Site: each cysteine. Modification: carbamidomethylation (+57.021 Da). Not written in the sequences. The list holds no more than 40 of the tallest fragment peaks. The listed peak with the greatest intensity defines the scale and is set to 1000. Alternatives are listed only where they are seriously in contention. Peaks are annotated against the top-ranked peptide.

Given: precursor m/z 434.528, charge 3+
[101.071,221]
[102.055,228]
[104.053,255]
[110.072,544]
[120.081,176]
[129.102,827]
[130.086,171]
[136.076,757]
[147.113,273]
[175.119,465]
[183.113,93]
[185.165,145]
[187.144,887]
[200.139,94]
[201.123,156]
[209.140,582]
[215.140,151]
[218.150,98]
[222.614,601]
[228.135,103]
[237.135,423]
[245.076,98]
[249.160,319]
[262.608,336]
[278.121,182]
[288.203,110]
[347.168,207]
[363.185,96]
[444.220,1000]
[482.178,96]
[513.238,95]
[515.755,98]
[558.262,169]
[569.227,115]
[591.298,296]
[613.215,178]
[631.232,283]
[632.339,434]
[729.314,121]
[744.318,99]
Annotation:
104.053,Imm-M
110.072,Imm-H
175.119,y(1)
222.614,y(4)++
347.168,y(3)
444.220,y(4)
482.178,b(5)-H2O
558.262,y(5)
631.232,b(6)
744.318,b(7)
First choice: MGHSSMLNPGDR [0.90]
PTMs: none
Calculated mass: 1300.5652 Da
Intensity explained: 32%
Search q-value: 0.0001
Observed mass: 1300.562 Da
Residues whose order the peaks leave open: M1-M6, G10-D11

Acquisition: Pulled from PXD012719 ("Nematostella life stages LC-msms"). Sample organism: Nematostella vectensis. Digestion was done with trypsin. Instrument used: Q Exactive. Fragmentation used: HCD.